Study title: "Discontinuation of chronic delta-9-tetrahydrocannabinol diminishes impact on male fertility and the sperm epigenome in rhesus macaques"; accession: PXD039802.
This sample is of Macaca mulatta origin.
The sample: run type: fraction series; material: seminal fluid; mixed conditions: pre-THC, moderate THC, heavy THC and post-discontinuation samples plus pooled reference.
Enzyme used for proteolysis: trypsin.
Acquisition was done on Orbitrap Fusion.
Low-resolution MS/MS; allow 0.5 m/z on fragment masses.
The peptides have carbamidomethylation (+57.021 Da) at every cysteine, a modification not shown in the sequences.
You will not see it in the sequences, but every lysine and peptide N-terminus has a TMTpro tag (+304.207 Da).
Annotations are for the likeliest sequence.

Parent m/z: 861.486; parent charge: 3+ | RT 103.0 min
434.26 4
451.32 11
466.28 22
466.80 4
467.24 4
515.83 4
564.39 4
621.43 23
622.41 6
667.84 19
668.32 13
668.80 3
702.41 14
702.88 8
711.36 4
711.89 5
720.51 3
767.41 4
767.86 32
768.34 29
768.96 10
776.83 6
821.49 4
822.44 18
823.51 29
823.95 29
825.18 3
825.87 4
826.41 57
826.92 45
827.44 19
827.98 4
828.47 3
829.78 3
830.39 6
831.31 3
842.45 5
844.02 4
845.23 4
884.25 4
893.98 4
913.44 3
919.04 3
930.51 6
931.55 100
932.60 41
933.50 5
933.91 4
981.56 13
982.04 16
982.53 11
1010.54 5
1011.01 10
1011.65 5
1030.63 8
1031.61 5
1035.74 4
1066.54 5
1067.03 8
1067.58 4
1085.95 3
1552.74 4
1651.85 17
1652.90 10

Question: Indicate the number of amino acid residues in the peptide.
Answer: Number of residues: 18.

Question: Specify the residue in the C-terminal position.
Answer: Lysine, symbol K.

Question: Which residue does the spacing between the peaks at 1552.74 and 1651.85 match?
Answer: Observed 99.11, residue mass 99.07, matched to valine (V).

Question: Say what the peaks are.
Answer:
- y1 +K, 451.32
- y2 +L, 564.39
- y3 +G, 621.43
- y4 +V, 720.51
- y6 +PN, 931.55
- y6²⁺, 466.28
- y7 +V, 1030.63
- y7²⁺, 515.83
- b4, 822.44
- b9²⁺, 667.84
- b10²⁺ +S, 711.36
- b11 +M, 1552.74
- b11²⁺, 776.83
- b12 +V, 1651.85
- b12²⁺, 826.41
- b15²⁺ +PNV, 981.56
- y13-H2O²⁺, 823.51
- b11-H2O²⁺, 767.86
- b10-H2O²⁺ or y4-H2O, 702.41
- y3+i, 622.41
- y6+i, 932.60
- y7+i, 1031.61
- b12+i, 1652.90

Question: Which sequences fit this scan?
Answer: {"EFQLPSSQISMVPNVGLK": 0.99}

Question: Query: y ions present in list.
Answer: y1, y2, y3, y4, y6 and y7.

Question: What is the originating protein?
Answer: Bactericidal permeability-increasing protein (BPI, F6TIW3), residues 186 to 203; it is shared, with other genes numbering 2.

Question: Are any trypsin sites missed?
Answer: No missed sites.